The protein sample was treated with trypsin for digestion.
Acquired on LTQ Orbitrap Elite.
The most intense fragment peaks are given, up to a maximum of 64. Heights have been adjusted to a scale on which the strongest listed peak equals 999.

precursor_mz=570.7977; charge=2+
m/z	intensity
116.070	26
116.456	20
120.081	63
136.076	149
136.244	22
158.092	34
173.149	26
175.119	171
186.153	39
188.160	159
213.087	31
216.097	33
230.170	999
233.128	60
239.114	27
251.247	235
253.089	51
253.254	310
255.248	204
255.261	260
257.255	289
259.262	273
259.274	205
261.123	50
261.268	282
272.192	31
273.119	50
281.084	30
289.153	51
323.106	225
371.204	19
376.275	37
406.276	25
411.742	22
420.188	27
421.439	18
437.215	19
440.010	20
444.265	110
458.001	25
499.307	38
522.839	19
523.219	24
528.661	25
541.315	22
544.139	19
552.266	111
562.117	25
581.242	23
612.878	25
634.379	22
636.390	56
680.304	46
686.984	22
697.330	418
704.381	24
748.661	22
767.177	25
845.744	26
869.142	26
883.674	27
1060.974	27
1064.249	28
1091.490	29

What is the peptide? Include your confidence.
(tmt)-VDPYFDR (confidence 90%)

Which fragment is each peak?
  120.081 imm. F
  136.076 imm. Y
  158.092 y1-NH3
  175.119 y1
  230.170 tag ion
  273.119 y2-NH3
  420.188 y3-NH3
  437.215 y3
  444.265 b2
  541.315 b3
  680.304 y5-NH3
  697.330 y5
  704.381 b4

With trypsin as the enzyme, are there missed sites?
No, none.

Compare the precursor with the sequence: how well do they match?
The calculated m/z equals 570.7980; accordingly, the error equals -0.5 ppm.